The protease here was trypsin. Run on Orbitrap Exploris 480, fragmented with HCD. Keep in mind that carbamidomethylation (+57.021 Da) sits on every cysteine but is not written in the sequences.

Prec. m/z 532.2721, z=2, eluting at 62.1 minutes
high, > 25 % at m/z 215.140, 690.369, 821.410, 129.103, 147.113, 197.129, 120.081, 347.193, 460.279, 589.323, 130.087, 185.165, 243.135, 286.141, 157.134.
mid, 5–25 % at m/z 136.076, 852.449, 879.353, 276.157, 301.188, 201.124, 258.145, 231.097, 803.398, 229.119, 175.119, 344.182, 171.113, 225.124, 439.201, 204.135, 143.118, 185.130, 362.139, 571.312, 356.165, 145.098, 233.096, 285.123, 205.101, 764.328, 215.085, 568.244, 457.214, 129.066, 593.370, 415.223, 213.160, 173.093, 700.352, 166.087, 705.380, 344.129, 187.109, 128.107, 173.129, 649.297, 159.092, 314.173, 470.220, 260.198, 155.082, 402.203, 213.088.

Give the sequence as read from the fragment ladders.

Neutral precursor mass: 1062.530 Da, from m/z 532.2721 at charge 2+.

Series: y; read from: C-terminus; start: water plus a proton (19.018):
y1 147.113: +128.095 = K
y2 276.157: +129.044 = E
y3 347.193: +71.036 = A
y4 460.279: +113.086 = L/I
y5 589.323: +129.044 = E
y6 690.369: +101.046 = T
y7 821.410: +131.041 = M
Gap between the last y ion and the whole peptide (MH+): 242.13 = possibly E + L/I, or K + N

These steps get as far as [242.13 Da]MTELAEK, leaving the gaps open. L = Leu or Ile.

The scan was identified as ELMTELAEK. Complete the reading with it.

Gap 242.13 -> EL (242.127)
Total: 1062.527 Da calculated, 1062.530 Da from the precursor.

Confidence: confident
Fragment ions: 147.113: y1; 276.157: y2; 347.193: y3; 460.279: y4; 589.323: y5; 690.369: y6; 821.410: y7; 243.135: b2; 129.103: y1-H2O; 130.087: y1-NH3; 258.145: y2-H2O; 571.312: y5-H2O; 803.398: y7-H2O; 402.203: y7-H2O(2+); 225.124: b2-H2O; 356.165: b3-H2O; 457.214: b4-H2O; 215.140: a2; 157.134: LA-CO internal; 185.130: LA internal; 205.101: MT-CO internal; 213.088: TE-H2O internal; 215.085: MT-H2O internal; 231.097: TE internal; 233.096: MT internal; 314.173: ELA internal; 344.129: MTE-H2O internal; 344.182: TEL internal; 362.139: MTE internal; 415.223: TELA internal